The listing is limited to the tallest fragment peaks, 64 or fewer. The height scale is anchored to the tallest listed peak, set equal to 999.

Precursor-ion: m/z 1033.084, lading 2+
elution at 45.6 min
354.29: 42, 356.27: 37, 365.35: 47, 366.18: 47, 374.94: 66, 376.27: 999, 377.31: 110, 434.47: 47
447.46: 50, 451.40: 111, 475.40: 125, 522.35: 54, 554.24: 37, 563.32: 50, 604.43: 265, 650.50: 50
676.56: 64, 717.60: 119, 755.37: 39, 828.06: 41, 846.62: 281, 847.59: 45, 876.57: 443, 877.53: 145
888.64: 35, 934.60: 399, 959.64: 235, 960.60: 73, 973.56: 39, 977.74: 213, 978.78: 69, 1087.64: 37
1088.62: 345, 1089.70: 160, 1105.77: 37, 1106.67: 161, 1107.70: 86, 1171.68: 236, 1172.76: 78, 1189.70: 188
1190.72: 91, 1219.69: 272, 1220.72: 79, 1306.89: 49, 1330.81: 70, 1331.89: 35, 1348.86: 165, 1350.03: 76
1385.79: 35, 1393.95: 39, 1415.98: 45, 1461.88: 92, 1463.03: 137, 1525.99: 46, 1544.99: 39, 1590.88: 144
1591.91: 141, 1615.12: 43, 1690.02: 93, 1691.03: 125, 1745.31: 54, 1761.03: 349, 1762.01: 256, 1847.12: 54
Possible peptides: {"(+304.21)-AVEIEIETPEQAK(+304.21)": 0.99}
Calculated monoisotopic mass: 2064.1564 Da; Share of listed intensity explained: 72%; Backbone bonds with an ion: 11 of 12; Order not fixed by the main ion series: P9-E10
Fragment matches: 376.27 b1 | 377.31 b1 M+1 | 434.47 y1-NH3 | 447.46 a2 | 451.40 y1 | 475.40 b2 | 522.35 y2 | 604.43 b3 | 650.50 y3 | 717.60 b4 | 846.62 b5 | 847.59 b5 M+1 | 876.57 y5 | 877.53 y5 M+1 | 959.64 b6 | 977.74 y6 | 978.78 y6 M+1 | 1088.62 b7 | 1089.70 b7 M+1 | 1106.67 y7 | 1107.70 y7 M+1 | 1171.68 b8-H2O | 1172.76 b8-H2O M+1 | 1189.70 b8 | 1190.72 b8 M+1 | 1219.69 y8 | 1220.72 y8 M+1 | 1330.81 y9-H2O | 1331.89 y9-H2O M+1 | 1348.86 y9 | 1350.03 y9 M+1 | 1415.98 b10 | 1461.88 y10 | 1525.99 b11-H2O | 1590.88 y11 | 1591.91 y11 M+1 | 1690.02 y12

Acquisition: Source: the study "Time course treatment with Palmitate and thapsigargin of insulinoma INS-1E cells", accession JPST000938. The sample originates from Rattus rattus. Recorded for this sample: material: INS-1E insulinoma cells; strain: INS-1E. The digest was prepared with trypsin. Instrument = LTQ Orbitrap Velos; fragmentation = CID. The fragment scans are low resolution (about ±0.5 m/z).